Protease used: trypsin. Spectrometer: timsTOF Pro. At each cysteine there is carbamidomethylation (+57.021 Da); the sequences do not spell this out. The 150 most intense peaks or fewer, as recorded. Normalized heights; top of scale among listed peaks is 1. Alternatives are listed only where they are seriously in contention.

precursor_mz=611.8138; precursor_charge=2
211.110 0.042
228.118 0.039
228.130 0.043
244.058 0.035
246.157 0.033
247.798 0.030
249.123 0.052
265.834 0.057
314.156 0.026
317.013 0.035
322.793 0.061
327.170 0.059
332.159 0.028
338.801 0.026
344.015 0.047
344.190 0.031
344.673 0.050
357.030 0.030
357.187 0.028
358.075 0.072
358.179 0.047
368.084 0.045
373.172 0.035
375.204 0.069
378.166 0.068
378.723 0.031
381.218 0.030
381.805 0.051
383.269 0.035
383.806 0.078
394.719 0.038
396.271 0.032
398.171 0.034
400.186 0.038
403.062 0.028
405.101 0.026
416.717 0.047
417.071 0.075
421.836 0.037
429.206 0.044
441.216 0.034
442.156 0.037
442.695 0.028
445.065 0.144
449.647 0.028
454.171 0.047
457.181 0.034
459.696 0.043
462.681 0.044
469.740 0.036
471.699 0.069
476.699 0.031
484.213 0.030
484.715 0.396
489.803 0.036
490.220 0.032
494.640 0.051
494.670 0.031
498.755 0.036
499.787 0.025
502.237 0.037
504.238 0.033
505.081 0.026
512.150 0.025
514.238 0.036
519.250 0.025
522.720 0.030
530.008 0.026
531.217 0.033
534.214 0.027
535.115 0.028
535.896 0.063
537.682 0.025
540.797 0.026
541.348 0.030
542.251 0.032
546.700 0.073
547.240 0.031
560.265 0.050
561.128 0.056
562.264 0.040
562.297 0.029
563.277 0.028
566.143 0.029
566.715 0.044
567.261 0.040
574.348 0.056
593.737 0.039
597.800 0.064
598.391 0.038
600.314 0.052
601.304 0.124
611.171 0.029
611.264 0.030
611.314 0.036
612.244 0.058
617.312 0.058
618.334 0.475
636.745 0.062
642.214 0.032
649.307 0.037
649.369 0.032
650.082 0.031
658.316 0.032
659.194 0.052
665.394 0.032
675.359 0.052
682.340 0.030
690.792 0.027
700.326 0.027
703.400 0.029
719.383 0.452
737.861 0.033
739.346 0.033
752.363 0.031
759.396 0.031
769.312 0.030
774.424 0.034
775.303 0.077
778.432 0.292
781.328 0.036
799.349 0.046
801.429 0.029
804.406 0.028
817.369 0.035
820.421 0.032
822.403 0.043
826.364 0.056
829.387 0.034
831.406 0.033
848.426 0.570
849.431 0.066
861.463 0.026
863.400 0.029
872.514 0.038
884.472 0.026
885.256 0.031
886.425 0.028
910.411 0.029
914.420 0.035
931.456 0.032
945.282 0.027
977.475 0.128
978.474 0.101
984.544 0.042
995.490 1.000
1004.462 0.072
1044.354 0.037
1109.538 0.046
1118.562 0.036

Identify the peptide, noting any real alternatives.
NIFETPFQAR
Confidence: 0.99
Alternatives: none in contention

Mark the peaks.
{"995.49": "y8", "848.43": "y7", "618.33": "y5", "719.38": "y6", "977.48": "b8", "601.30": "y5-NH3", "978.47": "b8 isotope", "375.20": "b3", "378.17": "int. FET", "849.43": "y7 isotope", "358.18": "b3-NH3", "228.13": "b2", "211.11": "b2-NH3", "246.16": "y2", "504.24": "b4", "831.41": "b7-H2O", "357.19": "b3-H2O"}